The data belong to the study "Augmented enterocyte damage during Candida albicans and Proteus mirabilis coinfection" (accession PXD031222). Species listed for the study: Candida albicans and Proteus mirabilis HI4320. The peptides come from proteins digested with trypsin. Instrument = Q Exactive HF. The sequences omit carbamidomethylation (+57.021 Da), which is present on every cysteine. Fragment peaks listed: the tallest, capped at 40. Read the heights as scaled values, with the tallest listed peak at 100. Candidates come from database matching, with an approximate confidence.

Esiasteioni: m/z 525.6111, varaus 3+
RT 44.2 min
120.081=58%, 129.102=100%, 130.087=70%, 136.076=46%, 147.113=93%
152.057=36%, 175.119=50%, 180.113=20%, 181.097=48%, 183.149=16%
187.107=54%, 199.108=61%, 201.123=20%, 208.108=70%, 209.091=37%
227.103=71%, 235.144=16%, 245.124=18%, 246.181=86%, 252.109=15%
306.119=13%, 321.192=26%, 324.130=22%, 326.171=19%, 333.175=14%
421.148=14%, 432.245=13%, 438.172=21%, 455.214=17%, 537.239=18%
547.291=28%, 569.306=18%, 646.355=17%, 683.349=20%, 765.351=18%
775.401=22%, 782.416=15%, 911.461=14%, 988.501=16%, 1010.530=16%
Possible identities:
- QPIPEVEVNHADVK - 0.99
Mods: none
Formula: C69H111N19O23
Theoretical neutral mass: 1573.8100 Da
Explained intensity: 66%
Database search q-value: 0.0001
Measured neutral mass: 1573.811 Da
Order not fixed by the main ion series: Q1-E5, A11-D12
Labelled peaks: y1-H2O (129.102), y1-NH3 (130.087), y1 (147.113), internal PE-CO (199.108), b2-H2O (208.108), b2-NH3 (209.091), internal PE (227.103), y2 (246.181), internal NH (252.109), b3-H2O (321.192), internal HAD (324.130), internal PEV (326.171), y6-H2O++ (333.175), y4 (432.245), internal NHAD (438.172), internal PEVE (455.214), b5-H2O (547.291), y5 (569.306), b6-H2O (646.355), y6 (683.349), b7-H2O (775.401), y7 (782.416), y8 (911.461), y9 (1010.530)